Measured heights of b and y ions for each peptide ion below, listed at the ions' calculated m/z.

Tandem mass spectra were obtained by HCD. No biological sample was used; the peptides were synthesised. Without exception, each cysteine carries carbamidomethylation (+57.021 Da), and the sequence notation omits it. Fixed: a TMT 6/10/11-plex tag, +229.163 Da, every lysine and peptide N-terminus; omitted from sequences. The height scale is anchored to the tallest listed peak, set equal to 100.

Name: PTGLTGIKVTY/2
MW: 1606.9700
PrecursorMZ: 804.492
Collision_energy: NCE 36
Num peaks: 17
182.081 14 y1
428.271 18 b2
485.292 28 b3
598.376 38 b4
613.897 100 b8(2+)
663.431 60 b9(2+)
699.424 38 b5
713.955 45 b10(2+)
739.455 52 y4
756.445 47 b6
852.539 8 y5
869.529 44 b7
909.561 36 y6
1010.608 46 y7
1123.692 9 y8
1180.714 29 y9
1281.762 22 y10

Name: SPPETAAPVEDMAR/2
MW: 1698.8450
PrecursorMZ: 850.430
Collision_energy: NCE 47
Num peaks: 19
175.119 80 y1
246.156 14 y2
317.202 53 b1
377.197 100 y3
414.255 3 b2
492.223 27 y4
621.266 5 y5
640.350 13 b4
720.334 4 y6
741.398 13 b5
812.435 10 b6
817.387 31 y7
883.472 9 b7
888.424 10 y8
959.461 11 y9
1060.509 13 y10
1189.552 4 y11
1286.604 8 y12
1383.657 3 y13

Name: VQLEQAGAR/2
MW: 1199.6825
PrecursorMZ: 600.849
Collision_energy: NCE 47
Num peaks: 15
175.119 100 y1
246.156 7 y2
303.178 19 y3
329.239 59 b1
374.215 17 y4
457.297 100 b2
502.273 34 y5
570.381 51 b3
631.316 11 y6
699.424 56 b4
744.400 14 y7
827.482 20 b5
872.458 15 y8
898.520 5 b6
955.541 5 b7

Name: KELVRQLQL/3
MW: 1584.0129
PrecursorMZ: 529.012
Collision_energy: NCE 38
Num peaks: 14
132.102 38 y1
260.160 19 y2
294.218 35 b1(2+)
358.739 85 b2(2+)
415.281 77 b3(2+)
464.815 88 b4(2+)
542.866 100 b5(2+)
606.895 27 b6(2+)
657.404 46 y5
663.437 46 b7(2+)
727.466 27 b8(2+)
756.473 38 y6
869.557 35 y7
998.599 23 y8

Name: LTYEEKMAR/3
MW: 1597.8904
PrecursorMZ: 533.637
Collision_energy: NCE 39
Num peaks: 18
175.119 100 y1
246.156 8 y2
343.254 31 b1
367.731 35 y4(2+)
432.252 40 y5(2+)
444.302 34 b2
496.773 5 y6(2+)
578.305 13 y7(2+)
607.365 24 b3
611.858 93 b6(2+)
628.829 57 y8(2+)
677.378 45 b7(2+)
712.897 58 b8(2+)
736.408 36 b4
863.497 4 y5
865.450 12 b5
992.540 5 y6
1256.651 5 y8

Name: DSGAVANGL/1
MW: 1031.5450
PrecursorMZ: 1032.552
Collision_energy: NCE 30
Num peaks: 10
303.166 1 y3
345.197 23 b1
432.229 14 b2
489.251 14 b3
560.288 74 b4
659.356 100 b5
688.362 2 y8
730.393 63 b6
844.436 44 b7
901.458 19 b8

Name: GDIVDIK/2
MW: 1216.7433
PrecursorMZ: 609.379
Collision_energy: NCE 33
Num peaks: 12
287.192 4 b1
376.276 33 y1
402.219 46 b2
489.360 98 y2
515.303 20 b3
604.387 21 y3
614.371 21 b4
703.455 18 y4
729.398 100 b5
816.539 23 y5
842.482 19 b6
931.566 3 y6

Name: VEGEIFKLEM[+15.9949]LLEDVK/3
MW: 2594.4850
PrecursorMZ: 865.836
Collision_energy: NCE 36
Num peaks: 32
329.239 30 b1
376.276 42 y1
458.281 27 b2
475.344 100 y2
515.303 4 b3
590.371 31 y3
631.381 48 b7(2+)
644.345 27 b4
687.924 35 b8(2+)
719.414 39 y4
752.445 75 b9(2+)
757.429 17 b5
825.962 16 b10(2+)
832.498 34 y5
846.505 6 y10(2+)
882.505 13 b11(2+)
904.498 10 b6
920.039 4 y11(2+)
939.047 13 b12(2+)
945.582 21 y6
976.581 3 y12(2+)
1003.568 9 b13(2+)
1061.081 32 b14(2+)
1069.613 7 y14(2+)
1092.617 7 y7
1110.615 6 b15(2+)
1134.134 9 y15(2+)
1221.660 23 y8
1261.756 4 b7
1334.744 3 y9
1374.840 4 b8
1503.882 3 b9

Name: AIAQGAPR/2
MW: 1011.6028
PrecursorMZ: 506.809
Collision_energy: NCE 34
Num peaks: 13
175.119 29 y1
272.172 20 y2
301.207 42 b1
343.209 6 y3
400.230 13 y4
414.291 30 b2
485.328 26 b3
528.289 9 y5
599.326 31 y6
613.387 24 b4
670.409 53 b5
712.410 36 y7
741.446 100 b6

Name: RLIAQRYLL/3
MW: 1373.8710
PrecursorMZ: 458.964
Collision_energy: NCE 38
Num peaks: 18
132.102 57 y1
193.639 70 b1(2+)
245.186 20 y2
250.181 13 b2(2+)
306.723 17 b3(2+)
342.242 37 b4(2+)
386.271 10 b1
406.271 100 b5(2+)
484.322 20 b6(2+)
499.355 7 b2
564.350 13 y4
565.853 3 b7(2+)
683.477 3 b4
692.409 27 y5
763.446 63 y6
811.535 7 b5
876.530 17 y7
989.614 10 y8

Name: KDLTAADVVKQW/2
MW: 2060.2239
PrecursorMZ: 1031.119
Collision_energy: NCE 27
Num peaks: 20
587.428 22 b1
690.414 19 y3
702.455 50 b2
789.482 11 y4
815.539 8 b3
865.045 75 b10(2+)
888.550 44 y5
916.587 8 b4
929.074 100 b11(2+)
987.624 11 b5
1003.577 8 y6
1058.661 8 b6
1074.615 8 y7
1145.652 8 y8
1173.688 36 b7
1246.699 8 y9
1272.756 8 b8
1359.783 19 y10
1371.825 14 b9
1474.810 8 y11

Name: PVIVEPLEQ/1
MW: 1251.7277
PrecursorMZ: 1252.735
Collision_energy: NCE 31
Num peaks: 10
276.119 2 y2
426.291 38 b2
486.256 10 y4
539.375 64 b3
615.298 1 y5
638.444 59 b4
767.486 100 b5
864.539 6 b6
977.623 9 b7
1106.666 13 b8